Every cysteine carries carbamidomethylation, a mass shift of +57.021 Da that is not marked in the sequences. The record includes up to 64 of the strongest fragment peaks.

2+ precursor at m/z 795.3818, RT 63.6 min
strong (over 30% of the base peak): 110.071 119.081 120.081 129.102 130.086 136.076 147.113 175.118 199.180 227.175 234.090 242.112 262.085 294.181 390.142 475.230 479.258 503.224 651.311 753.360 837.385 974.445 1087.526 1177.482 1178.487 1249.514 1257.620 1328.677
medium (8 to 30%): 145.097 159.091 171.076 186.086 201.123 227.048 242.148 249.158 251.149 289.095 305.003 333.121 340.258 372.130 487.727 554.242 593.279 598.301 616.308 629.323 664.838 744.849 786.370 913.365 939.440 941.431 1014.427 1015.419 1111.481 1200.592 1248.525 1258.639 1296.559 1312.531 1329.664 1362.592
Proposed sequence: TCAGILHWGN[+0.9840]GQFK
Certainty: firm
Mods: deamidation on N10
Formula: C71H104N20O20S
Calculated mass: 1588.7456 Da
Mass error: +2.1 ppm
Explained intensity: 71%
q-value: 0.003
Labelled peaks:
Imm-H: 110.071
Imm-F: 120.081
y1-H2O: 129.102
y1-NH3: 130.086
y1: 147.113
Imm-W: 159.091
internal GQ: 186.086
internal IL-CO: 199.180
internal IL: 227.175
a2: 234.090
internal AGI: 242.148
internal LH: 251.149
b2: 262.085
internal CAG: 289.095
y2: 294.181
b3: 333.121
b4-H2O: 372.130
b4: 390.142
a5: 475.230
y4: 479.258
y8(2+): 487.727
b5: 503.224
b6-H2O: 598.301
b6: 616.308
y11(2+): 629.323
y6: 651.311
y12(2+): 664.838
y13(2+): 744.849
b7: 753.360
p-H2O(2+): 786.370
y7: 837.385
b8: 939.440
y8: 974.445
y9: 1087.526
b10: 1111.481
y10: 1200.592
y11: 1257.620
b12: 1296.559
y12: 1328.677

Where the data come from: Enzyme: trypsin. Data were collected with HCD fragmentation on Q Exactive HF-X.